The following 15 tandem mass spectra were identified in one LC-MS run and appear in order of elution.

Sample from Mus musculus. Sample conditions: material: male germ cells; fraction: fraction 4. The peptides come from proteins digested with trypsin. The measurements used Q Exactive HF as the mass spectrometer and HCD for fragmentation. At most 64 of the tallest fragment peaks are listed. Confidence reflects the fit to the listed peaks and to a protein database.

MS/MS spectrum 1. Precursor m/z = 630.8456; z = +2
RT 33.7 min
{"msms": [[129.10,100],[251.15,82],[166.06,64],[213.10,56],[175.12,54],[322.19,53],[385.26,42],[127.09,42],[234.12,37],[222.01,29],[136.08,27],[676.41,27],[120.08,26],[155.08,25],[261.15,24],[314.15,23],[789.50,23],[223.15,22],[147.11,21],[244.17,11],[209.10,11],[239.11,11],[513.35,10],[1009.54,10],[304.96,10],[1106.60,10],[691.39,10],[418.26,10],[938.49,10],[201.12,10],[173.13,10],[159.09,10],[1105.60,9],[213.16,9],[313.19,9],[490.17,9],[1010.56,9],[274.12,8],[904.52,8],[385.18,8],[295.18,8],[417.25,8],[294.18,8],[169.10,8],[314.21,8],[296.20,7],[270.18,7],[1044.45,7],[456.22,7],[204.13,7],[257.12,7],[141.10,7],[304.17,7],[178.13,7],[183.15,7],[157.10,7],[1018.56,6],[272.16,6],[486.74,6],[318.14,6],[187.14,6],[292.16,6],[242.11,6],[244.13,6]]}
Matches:
1. IHALQQIAATHG with an M+1 precursor (0.99)
Bond coverage: 7 of 11 | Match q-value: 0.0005
Fragment assignments:
- 213.10: y2
- 223.15: a2
- 244.13: internal AAT
- 251.15: b2
- 304.17: b3-H2O
- 313.19: internal ALQ
- 314.15: y3
- 322.19: b3
- 385.18: y4
- 456.22: y5
- 691.39: b6
- 1009.54: y10

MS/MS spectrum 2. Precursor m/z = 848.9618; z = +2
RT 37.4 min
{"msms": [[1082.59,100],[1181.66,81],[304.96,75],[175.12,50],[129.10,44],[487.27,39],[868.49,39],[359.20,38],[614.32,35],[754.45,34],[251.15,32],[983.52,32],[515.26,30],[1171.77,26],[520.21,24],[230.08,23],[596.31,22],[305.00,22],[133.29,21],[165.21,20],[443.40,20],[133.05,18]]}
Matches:
1. YTLHVVDNPAVKPSR with an M+1 precursor (0.99)
Bond coverage: 7 of 14 | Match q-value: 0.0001
Fragment assignments:
- 175.12: y1
- 251.15: internal LH
- 359.20: y3
- 487.27: a4
- 515.26: b4
- 596.31: b11-H2O 2+
- 614.32: b5
- 754.45: y7
- 868.49: y8
- 983.52: y9
- 1082.59: y10
- 1181.66: y11

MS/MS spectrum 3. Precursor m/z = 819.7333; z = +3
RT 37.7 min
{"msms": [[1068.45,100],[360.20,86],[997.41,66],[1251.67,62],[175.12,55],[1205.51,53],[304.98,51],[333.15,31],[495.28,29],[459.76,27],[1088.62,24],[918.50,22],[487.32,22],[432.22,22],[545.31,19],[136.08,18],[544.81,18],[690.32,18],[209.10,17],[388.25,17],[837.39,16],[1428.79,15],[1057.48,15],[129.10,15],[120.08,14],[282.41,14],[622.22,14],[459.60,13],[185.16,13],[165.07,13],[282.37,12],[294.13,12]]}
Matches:
1. LVVRPHTDAVYHAC(cam)FSQDGQR with an M+1 precursor (0.99)
Bond coverage: 10 of 20 | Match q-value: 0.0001
Fragment assignments:
- 120.08: imm F
- 136.08: imm Y
- 175.12: y1
- 185.16: a2
- 209.10: internal HA
- 360.20: y3
- 459.76: b8 2+
- 495.28: b9 2+
- 544.81: b10 2+
- 690.32: y6
- 837.39: y7
- 918.50: b8
- 997.41: y8
- 1068.45: y9
- 1088.62: b10
- 1205.51: y10
- 1251.67: b11

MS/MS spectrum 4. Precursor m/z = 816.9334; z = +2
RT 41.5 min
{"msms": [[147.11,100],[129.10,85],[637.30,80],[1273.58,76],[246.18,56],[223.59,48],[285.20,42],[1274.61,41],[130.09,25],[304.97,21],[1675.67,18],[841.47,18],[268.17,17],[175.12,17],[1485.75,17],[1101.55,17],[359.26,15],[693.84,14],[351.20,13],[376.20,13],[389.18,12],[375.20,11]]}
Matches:
1. KRPASMAVMEGDLVK with an M+1 precursor (0.90)
Bond coverage: 6 of 14 | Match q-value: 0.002
Fragment assignments:
- 129.10: y1-H2O
- 130.09: y1-NH3
- 147.11: y1
- 246.18: y2
- 268.17: b2-NH3
- 285.20: b2
- 359.26: y3
- 637.30: b12 2+
- 693.84: b13 2+
- 841.47: b8
- 1101.55: b10
- 1273.58: b12
- 1485.75: b14

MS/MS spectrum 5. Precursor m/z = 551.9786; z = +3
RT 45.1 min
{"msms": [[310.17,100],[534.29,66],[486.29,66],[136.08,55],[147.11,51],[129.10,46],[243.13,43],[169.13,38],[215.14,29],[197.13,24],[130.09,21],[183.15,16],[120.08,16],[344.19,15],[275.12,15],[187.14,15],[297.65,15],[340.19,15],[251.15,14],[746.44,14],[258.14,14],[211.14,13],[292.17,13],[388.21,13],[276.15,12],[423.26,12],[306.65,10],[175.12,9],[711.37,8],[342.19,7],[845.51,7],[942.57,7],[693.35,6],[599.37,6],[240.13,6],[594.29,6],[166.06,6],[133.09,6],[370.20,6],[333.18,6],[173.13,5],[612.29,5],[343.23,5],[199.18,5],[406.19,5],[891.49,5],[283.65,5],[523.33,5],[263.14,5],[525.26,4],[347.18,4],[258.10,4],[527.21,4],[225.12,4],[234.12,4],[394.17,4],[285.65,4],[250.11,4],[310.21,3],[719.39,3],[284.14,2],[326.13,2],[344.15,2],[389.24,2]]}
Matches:
1. IHHHSVPVFIPLEK with an M+1 precursor (0.99)
Bond coverage: 12 of 13 | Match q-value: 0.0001
Fragment assignments:
- 120.08: imm F
- 129.10: y1-H2O
- 130.09: y1-NH3
- 147.11: y1
- 251.15: b2
- 258.14: y2-H2O
- 263.14: b4 2+
- 276.15: y2
- 297.65: b5-H2O 2+
- 306.65: b5 2+
- 340.19: internal PLE
- 344.19: internal PVF
- 347.18: b6-H2O 2+
- 370.20: b3-H2O
- 388.21: b3
- 389.24: y3
- 423.26: y7 2+
- 486.29: y4
- 525.26: b4
- 594.29: b5-H2O
- 599.37: y5
- 612.29: b5
- 693.35: b6-H2O
- 711.37: b6
- 746.44: y6
- 845.51: y7
- 942.57: y8

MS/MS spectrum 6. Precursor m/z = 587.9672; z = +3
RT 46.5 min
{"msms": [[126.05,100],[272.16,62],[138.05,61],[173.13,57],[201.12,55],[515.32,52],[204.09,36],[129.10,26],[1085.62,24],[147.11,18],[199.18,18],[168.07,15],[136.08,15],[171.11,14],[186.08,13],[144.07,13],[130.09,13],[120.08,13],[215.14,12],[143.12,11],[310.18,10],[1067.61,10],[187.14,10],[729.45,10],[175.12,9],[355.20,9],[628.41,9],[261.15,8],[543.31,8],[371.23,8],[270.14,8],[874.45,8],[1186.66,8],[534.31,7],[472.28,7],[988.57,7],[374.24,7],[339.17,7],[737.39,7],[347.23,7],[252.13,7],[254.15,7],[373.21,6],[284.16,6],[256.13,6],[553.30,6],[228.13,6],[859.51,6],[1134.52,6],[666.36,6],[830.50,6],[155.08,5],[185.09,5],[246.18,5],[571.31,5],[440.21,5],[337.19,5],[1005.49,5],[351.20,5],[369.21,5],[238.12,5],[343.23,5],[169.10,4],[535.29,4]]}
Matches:
1. LITNSVEMHAYTVQR (0.85)
Bond coverage: 5 of 14 | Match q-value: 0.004
Fragment assignments:
- 136.08: imm Y
- 175.12: y1
- 199.18: a2
- 666.36: y5
- 737.39: y6
- 874.45: y7
- 1005.49: y8

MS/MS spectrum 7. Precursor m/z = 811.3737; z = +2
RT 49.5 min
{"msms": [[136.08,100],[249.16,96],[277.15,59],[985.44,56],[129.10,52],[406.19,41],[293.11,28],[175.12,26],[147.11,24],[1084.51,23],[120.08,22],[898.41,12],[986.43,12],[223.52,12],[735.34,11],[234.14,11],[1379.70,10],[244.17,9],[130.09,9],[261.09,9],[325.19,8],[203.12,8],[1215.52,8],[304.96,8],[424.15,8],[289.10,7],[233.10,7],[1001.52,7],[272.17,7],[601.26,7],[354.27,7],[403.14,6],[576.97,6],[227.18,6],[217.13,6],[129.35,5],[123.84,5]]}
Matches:
1. LYEMVSYC(cam)QNVSK with an M+1 precursor (0.99)
Bond coverage: 8 of 12 | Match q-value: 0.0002
Fragment assignments:
- 129.10: y1-H2O
- 130.09: y1-NH3
- 136.08: imm Y
- 147.11: y1
- 233.10: internal EM-CO
- 234.14: y2
- 249.16: a2
- 261.09: internal EM
- 277.15: b2
- 289.10: internal C(cam)Q
- 293.11: internal YE
- 403.14: internal C(cam)QN
- 406.19: b3
- 735.34: y6
- 898.41: y7
- 985.44: y8
- 1084.51: y9

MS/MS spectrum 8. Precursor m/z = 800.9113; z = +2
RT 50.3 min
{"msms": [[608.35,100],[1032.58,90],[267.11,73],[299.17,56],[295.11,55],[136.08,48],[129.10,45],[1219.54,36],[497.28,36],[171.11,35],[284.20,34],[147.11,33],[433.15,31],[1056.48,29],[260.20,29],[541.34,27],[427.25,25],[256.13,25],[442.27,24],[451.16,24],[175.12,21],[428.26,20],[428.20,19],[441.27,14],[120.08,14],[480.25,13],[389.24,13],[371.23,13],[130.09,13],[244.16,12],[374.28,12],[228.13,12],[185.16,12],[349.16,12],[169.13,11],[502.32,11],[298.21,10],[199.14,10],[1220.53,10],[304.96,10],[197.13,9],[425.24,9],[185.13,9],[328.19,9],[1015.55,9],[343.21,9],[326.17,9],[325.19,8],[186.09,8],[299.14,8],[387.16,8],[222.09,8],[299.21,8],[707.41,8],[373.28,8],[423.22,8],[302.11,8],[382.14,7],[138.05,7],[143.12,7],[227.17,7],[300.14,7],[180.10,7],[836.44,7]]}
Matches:
1. MYSSVPVEVPLNHK with an M+1 precursor (0.85)
Bond coverage: 6 of 13 | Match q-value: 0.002
Fragment assignments:
- 129.10: y1-H2O
- 130.09: y1-NH3
- 136.08: imm Y
- 147.11: y1
- 267.11: a2
- 295.11: b2
- 325.19: internal PLN
- 326.17: internal PVE
- 328.19: internal VEV
- 382.14: b3
- 451.16: b4-H2O
- 608.35: y5
- 707.41: y6
- 1015.55: y9-NH3
- 1032.58: y9

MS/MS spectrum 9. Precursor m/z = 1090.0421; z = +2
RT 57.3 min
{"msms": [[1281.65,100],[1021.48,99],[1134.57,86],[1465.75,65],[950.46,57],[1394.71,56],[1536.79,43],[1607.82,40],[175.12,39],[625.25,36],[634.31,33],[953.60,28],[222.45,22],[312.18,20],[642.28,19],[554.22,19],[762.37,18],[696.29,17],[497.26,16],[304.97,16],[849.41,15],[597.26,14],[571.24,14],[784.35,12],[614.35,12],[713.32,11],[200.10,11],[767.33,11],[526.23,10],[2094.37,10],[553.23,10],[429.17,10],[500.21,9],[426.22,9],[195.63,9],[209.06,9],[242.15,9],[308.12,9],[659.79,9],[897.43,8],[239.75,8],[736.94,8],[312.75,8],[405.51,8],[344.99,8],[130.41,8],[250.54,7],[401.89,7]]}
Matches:
1. AAGAGNEAAALFLATSGAHANHR with an M+1 precursor (0.99)
Bond coverage: 16 of 22 | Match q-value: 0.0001
Fragment assignments:
- 175.12: y1
- 200.10: b3
- 312.18: y2
- 426.22: y3
- 497.26: y4
- 553.23: b7-H2O
- 554.22: b7-NH3
- 571.24: b7
- 625.25: b8-NH3
- 634.31: y5
- 642.28: b8
- 696.29: b9-NH3
- 713.32: b9
- 762.37: y7
- 767.33: b10-NH3
- 784.35: b10
- 849.41: y8
- 897.43: b11
- 950.46: y9
- 1021.48: y10
- 1134.57: y11
- 1281.65: y12
- 1394.71: y13
- 1465.75: y14
- 1536.79: y15
- 1607.82: y16

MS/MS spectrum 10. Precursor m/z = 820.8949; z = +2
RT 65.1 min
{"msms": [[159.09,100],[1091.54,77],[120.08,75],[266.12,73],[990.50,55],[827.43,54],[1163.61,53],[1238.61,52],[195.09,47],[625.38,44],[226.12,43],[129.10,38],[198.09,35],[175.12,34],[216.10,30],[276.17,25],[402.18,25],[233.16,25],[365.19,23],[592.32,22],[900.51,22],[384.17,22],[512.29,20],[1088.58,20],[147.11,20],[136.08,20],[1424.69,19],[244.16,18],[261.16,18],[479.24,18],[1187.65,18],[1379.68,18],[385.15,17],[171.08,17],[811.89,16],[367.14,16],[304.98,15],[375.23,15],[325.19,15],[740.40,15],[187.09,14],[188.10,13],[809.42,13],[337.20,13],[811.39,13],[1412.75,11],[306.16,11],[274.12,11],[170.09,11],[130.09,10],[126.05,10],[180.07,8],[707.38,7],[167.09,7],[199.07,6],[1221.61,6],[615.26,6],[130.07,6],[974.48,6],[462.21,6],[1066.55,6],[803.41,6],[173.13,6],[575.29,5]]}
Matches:
1. QSWFTYSDLHVTR with an M+1 precursor (0.99)
Bond coverage: 11 of 12 | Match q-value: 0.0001
Fragment assignments:
- 120.08: imm F
- 136.08: imm Y
- 159.09: imm W
- 175.12: y1
- 188.10: a2
- 198.09: b2-H2O
- 199.07: b2-NH3
- 216.10: b2
- 274.12: internal SW
- 276.17: y2
- 375.23: y3
- 384.17: b3-H2O
- 385.15: b3-NH3
- 402.18: b3
- 512.29: y4
- 625.38: y5
- 740.40: y6
- 809.42: y7-H2O
- 811.39: prec-H2O 2+
- 811.89: prec-H2O 2+ iso1
- 827.43: y7
- 990.50: y8
- 1091.54: y9
- 1238.61: y10
- 1424.69: y11

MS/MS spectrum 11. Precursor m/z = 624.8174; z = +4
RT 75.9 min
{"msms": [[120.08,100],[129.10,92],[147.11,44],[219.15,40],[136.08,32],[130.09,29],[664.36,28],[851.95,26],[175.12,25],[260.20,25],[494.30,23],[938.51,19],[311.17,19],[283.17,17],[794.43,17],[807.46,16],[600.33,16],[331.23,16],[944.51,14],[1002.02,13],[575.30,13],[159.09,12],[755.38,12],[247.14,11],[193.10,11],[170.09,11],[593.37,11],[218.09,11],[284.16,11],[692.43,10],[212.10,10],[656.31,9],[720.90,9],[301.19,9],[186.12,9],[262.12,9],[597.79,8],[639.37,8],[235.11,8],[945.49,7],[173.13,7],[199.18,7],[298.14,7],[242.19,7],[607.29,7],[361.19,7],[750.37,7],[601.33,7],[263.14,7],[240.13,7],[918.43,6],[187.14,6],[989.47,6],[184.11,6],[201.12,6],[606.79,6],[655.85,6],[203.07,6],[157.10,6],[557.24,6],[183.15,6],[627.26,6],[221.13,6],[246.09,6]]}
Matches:
1. VFNMDGKDFIQGPVREELMLR with an M+2 precursor (0.98)
Bond coverage: 10 of 20 | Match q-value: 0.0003
Fragment assignments:
- 120.08: imm F
- 175.12: y1
- 219.15: a2
- 247.14: b2
- 361.19: b3
- 600.33: y10 2+
- 655.85: y11-NH3 2+
- 664.36: y11 2+
- 720.90: y12 2+
- 794.43: y13 2+
- 851.95: y14 2+
- 944.51: y16 2+
- 1002.02: y17 2+

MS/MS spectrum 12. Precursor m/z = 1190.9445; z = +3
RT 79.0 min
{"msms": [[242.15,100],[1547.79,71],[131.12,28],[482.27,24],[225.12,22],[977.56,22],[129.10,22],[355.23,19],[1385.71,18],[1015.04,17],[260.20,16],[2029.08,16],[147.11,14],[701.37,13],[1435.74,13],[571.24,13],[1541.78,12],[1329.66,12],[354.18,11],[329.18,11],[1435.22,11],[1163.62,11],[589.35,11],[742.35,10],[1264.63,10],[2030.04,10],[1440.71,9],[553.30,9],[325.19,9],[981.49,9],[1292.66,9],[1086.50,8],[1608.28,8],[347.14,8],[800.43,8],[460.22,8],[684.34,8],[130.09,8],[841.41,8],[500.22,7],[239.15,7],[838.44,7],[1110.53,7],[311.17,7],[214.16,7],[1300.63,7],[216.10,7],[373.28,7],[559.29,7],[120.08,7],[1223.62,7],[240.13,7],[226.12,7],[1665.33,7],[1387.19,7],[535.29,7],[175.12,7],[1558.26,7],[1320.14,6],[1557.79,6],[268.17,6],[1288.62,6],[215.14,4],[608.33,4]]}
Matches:
1. LQLTNMVIEGGHFTPGAQKPSAEADFQLSEILK with an M+1 precursor (0.99)
Bond coverage: 17 of 32 | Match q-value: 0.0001
Fragment assignments:
- 120.08: imm F
- 129.10: y1-H2O
- 130.09: y1-NH3
- 147.11: y1
- 214.16: a2
- 215.14: internal LT
- 216.10: internal TN
- 225.12: b2-NH3
- 226.12: internal PGA
- 242.15: b2
- 260.20: y2
- 311.17: internal LTN-H2O
- 329.18: internal LTN
- 347.14: internal TNM
- 354.18: internal PGAQ
- 355.23: b3
- 373.28: y3
- 460.22: internal LTNM
- 482.27: internal PGAQK
- 553.30: b5-NH3
- 589.35: y5
- 684.34: b6-NH3
- 701.37: b6
- 800.43: b7
- 838.44: y15 2+
- 977.56: y8
- 1015.04: y19 2+
- 1163.62: y10
- 1264.63: y24 2+
- 1288.62: b25-NH3 2+
- 1292.66: y11
- 1320.14: y25-H2O 2+
- 1385.71: y26 2+
- 1435.22: y27 2+
- 1440.71: b13
- 1541.78: b14
- 1547.79: y14
- 1557.79: y29 2+
- 1608.28: y30 2+
- 2029.08: y19

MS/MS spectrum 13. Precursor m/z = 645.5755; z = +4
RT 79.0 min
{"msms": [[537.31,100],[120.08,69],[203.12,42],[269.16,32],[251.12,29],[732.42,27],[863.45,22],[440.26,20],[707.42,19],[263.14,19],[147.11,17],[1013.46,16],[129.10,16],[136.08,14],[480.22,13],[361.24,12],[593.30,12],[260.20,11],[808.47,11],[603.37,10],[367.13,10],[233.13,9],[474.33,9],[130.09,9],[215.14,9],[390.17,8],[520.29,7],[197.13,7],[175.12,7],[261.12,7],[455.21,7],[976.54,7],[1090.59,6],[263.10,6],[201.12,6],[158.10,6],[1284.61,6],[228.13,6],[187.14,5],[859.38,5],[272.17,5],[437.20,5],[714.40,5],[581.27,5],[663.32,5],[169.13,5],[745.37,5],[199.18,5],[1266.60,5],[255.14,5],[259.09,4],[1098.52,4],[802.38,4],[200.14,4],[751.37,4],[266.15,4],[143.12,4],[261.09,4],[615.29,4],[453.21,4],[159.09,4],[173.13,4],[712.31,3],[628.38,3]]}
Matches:
1. FMN(deam)SHLQKPYEINLMEELTLK (0.85)
2. FMNSHLQ(deam)KPYEINLMEELTLK (0.05)
Same sequence; the site is what is uncertain.
Bond coverage: 10 of 20 | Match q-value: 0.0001
Fragment assignments under the best match:
- 120.08: imm F
- 129.10: y1-H2O
- 130.09: y1-NH3
- 136.08: imm Y
- 147.11: y1
- 251.12: a2
- 260.20: y2
- 361.24: y3
- 453.21: internal N(deam)SHL
- 474.33: y4
- 603.37: y5
- 615.29: b10-H2O 2+
- 714.40: y6-H2O
- 732.42: y6
- 745.37: b12 2+
- 802.38: b13 2+
- 859.38: b7
- 863.45: y7
- 976.54: y8
- 1090.59: y9

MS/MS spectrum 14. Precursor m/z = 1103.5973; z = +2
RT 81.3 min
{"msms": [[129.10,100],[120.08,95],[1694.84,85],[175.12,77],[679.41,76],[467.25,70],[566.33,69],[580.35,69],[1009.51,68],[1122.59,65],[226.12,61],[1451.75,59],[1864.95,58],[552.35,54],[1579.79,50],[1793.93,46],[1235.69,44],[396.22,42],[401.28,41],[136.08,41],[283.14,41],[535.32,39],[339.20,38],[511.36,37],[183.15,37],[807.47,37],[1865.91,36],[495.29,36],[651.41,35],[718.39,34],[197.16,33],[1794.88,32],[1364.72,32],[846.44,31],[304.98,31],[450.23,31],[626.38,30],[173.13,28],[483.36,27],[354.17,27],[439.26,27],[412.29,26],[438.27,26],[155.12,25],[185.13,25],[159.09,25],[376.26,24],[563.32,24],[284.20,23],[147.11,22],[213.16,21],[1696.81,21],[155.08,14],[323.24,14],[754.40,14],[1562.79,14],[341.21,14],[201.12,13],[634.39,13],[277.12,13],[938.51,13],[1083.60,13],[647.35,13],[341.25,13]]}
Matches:
1. KVIAVDQSEILYQAMDIIR with an M+1 precursor (0.99)
Bond coverage: 14 of 18 | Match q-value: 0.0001
Fragment assignments:
- 136.08: imm Y
- 175.12: y1
- 284.20: internal VIA
- 323.24: b3-H2O
- 341.25: b3
- 401.28: y3
- 412.29: b4
- 483.36: a5
- 511.36: b5
- 626.38: b6
- 647.35: y5
- 718.39: y6
- 846.44: y7
- 1009.51: y8
- 1083.60: b10
- 1122.59: y9
- 1235.69: y10
- 1364.72: y11
- 1451.75: y12
- 1562.79: y13-NH3
- 1579.79: y13
- 1694.84: y14
- 1793.93: y15
- 1864.95: y16

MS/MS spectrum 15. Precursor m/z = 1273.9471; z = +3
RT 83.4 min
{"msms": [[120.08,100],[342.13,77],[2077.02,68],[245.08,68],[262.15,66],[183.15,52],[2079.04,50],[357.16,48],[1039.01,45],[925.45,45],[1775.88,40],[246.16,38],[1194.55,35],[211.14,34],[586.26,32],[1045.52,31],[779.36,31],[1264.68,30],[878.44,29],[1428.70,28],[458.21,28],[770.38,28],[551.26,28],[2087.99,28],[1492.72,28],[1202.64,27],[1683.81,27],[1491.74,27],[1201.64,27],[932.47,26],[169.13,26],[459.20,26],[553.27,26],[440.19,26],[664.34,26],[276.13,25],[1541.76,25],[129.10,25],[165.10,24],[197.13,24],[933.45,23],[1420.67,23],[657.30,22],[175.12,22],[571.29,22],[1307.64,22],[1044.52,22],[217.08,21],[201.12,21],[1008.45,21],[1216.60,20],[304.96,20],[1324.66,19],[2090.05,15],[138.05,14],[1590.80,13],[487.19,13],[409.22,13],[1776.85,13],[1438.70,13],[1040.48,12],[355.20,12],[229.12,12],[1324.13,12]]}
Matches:
1. DEPLPVC(cam)TIFSQATATPSQPHLFLQDGFESQMVK with an M+1 precursor (0.90)
Bond coverage: 10 of 33 | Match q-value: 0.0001
Fragment assignments:
- 120.08: imm F
- 129.10: y1-H2O
- 217.08: a2
- 245.08: b2
- 342.13: b3
- 357.16: internal PVC(cam)
- 458.21: internal PVC(cam)T
- 571.29: internal PVC(cam)TI
- 925.45: y8
- 1040.48: y9
- 1044.52: y18 2+
- 1216.60: y22 2+
- 1324.13: y24 2+
- 1428.70: y12
- 1438.70: b26-H2O 2+
- 1541.76: y13
- 1775.88: y15
- 2087.99: y18